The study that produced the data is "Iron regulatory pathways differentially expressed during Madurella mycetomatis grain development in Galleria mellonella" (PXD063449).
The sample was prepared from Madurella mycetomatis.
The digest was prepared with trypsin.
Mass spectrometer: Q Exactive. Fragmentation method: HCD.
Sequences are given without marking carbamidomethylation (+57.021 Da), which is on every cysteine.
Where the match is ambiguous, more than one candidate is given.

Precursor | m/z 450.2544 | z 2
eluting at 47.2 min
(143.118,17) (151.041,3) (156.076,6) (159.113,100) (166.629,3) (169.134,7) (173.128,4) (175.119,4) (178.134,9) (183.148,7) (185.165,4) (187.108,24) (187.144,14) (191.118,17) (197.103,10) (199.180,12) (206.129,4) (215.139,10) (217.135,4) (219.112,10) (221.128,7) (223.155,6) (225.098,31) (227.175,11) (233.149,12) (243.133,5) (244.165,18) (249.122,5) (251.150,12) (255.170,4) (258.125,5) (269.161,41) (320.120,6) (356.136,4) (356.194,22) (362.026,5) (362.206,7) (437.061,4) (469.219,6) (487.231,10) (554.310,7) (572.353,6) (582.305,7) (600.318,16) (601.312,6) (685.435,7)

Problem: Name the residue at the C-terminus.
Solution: It is leucine or isoleucine (L/I).

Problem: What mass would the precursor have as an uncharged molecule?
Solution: From (m/z − 1.00728) × 2 we get 898.494 Da.

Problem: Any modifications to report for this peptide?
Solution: None to report.

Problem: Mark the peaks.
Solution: 269.161 = y2 +HL | 356.194 = y3 +S | 487.231 = y4 +M | 600.318 = y5 +L | 187.108 = b2 +SV | 251.150 = y2-H2O | 469.219 = y4-H2O | 582.305 = y5-H2O | 159.113 = a2 | 197.103 = internal-SH-CO | 199.180 = internal-IL-CO | 225.098 = internal-SH | 227.175 = internal-IL

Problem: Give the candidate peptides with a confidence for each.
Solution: SVILMSHL
Confidence in the match: 99%

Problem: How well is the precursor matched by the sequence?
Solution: -0.4 ppm, based on a calculated m/z of 450.2546.

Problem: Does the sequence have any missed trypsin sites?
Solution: Count: 0.

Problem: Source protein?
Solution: Phosphoglycerate kinase (MMYC01_206016, A0A175W3X8), residues 58 to 65.